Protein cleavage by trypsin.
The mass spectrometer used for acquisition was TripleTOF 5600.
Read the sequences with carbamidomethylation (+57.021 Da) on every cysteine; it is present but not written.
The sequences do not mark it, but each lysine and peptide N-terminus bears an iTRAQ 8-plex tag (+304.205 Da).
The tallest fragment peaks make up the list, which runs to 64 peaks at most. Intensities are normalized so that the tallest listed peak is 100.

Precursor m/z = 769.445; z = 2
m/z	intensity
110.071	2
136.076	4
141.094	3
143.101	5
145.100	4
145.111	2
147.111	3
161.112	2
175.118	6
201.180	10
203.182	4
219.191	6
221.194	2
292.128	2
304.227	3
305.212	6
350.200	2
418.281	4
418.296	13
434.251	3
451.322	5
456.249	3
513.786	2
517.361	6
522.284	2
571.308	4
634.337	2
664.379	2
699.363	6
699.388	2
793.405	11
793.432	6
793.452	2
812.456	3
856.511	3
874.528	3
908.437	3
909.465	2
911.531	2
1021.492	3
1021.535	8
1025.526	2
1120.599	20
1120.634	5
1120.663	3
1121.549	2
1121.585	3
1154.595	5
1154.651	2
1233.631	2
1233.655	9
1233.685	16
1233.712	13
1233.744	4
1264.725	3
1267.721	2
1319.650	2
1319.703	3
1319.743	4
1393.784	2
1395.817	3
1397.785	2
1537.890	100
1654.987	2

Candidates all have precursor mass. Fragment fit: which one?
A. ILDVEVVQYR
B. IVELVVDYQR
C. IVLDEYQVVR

C fits best.

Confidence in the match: almost certain, 99%
Peak assignments:
1537.890: prec
1120.599: y9
418.296: b1
1021.535: y8
305.212: intact tag
793.432: y6
517.361: b2
175.118: y1
136.076: imm. Y
1264.725: b8
874.528: b5
856.511: b5-H2O
908.437: y7
664.379: y5